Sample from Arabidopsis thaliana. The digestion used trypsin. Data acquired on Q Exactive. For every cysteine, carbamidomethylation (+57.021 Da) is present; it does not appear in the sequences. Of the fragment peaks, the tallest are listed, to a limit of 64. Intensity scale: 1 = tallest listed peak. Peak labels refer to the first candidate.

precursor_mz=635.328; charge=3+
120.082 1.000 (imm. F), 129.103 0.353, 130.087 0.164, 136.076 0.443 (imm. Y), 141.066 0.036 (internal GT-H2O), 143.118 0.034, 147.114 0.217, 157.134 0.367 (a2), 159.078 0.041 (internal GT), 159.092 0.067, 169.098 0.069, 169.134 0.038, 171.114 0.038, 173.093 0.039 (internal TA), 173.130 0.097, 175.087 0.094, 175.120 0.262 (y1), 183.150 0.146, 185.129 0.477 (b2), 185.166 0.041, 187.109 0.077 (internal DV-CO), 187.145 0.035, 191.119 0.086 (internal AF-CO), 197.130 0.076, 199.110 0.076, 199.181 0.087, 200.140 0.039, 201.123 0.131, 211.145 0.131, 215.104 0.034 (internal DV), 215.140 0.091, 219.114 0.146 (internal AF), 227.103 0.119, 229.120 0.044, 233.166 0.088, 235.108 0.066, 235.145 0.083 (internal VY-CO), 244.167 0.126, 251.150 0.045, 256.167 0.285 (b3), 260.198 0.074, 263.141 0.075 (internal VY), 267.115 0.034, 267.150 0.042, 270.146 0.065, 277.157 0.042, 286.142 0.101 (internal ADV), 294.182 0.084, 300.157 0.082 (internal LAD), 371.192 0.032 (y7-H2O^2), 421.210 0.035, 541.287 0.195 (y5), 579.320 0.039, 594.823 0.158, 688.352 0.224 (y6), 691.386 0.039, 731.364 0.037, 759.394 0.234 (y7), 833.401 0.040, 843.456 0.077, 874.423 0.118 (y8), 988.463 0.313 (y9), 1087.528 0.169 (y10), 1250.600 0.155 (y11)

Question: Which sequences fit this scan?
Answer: LAALADVYVNDAFGTAHR
How sure: confident, 99%
Also possible: n/a

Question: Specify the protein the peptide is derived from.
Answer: Phosphoglycerate kinase 3, cytosolic (PGK3, Q9SAJ4), residues 138 to 155 (shared; other genes: 1).